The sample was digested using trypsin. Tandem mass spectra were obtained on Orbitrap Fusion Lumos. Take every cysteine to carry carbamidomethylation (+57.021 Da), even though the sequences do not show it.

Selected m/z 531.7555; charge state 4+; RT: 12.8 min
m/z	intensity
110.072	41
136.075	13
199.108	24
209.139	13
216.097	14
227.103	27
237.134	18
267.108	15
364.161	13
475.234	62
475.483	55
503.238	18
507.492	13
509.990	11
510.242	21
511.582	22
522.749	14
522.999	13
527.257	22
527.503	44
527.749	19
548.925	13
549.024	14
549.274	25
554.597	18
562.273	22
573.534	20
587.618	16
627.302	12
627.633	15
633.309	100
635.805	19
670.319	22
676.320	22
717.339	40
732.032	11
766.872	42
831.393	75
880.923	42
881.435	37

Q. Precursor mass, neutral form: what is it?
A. M = (m/z − 1.00728) × 4 = 2122.993 Da.

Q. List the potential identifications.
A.
- PEHVEVYERTHGQSHYR, 0.99

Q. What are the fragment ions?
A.
mz,ion
633.309,y15^3
831.393,y13^2
475.234,y3
527.503,precursor-NH3^4
766.872,y12^2
880.923,y14^2
110.072,imm(H)
717.339,y11^2
227.103,b2
199.108,a2
562.273,y4
527.257,precursor-H2O^4
676.320,y16^3
511.582,y12^3
527.749,precursor-NH3^4 M+1
635.805,y10^2
554.597,y13^3
237.134,HV internal
587.618,y14^3
267.108,EH internal
216.097,QS internal
364.161,b3
507.492,y16^4
209.139,HV-CO internal
136.075,imm(Y)